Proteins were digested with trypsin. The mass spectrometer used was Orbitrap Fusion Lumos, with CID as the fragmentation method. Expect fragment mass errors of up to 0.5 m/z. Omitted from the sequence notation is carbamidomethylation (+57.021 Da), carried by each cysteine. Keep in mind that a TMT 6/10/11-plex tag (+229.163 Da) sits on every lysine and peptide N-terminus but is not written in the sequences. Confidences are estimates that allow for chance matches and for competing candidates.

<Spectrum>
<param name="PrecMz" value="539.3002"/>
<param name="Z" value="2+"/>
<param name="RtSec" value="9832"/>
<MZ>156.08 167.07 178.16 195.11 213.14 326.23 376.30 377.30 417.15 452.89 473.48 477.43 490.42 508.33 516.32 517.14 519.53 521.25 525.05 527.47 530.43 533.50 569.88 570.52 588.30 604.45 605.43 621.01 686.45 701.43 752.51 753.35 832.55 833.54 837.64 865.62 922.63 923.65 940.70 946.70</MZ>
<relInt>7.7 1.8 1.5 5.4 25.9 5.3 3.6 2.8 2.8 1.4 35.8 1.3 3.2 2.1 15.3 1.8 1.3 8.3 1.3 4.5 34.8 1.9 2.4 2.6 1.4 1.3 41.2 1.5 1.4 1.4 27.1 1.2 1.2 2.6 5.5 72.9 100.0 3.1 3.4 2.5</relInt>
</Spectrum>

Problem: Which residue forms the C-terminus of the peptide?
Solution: It is histidine (H).

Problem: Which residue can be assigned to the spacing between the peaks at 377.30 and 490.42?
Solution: The step is 113.12; leucine or isoleucine (L/I) has residue mass 113.08 and matches it.

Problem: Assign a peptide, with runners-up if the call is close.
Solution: FLDFIGH (prob. 0.99)

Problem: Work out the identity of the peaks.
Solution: y1 at 156.08 | y2-H2O at 195.11 | y2 at 213.14 | y3 at 326.23 | b1 at 377.30 | y4 at 473.48 | b2 at 490.42 | prec-H2O^2 at 530.43 | b3 at 605.43 | b4 at 752.51 | b4 M+1 at 753.35 | a5 at 837.64 | b5 at 865.62 | b6 at 922.63 | b6 M+1 at 923.65

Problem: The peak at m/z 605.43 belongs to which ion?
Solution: The ion b3 gives the peak at m/z 605.43; it corresponds to the first 3 residues (FLD), charge 1+.

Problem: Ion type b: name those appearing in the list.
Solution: b1, b2, b3, b4, b5 and b6.

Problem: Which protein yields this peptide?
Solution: Phosphatidylinositol 5-phosphate 4-kinase type-2 alpha (PIP4K2A, P48426), residues 397 to 403.

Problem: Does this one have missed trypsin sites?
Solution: Count: 0.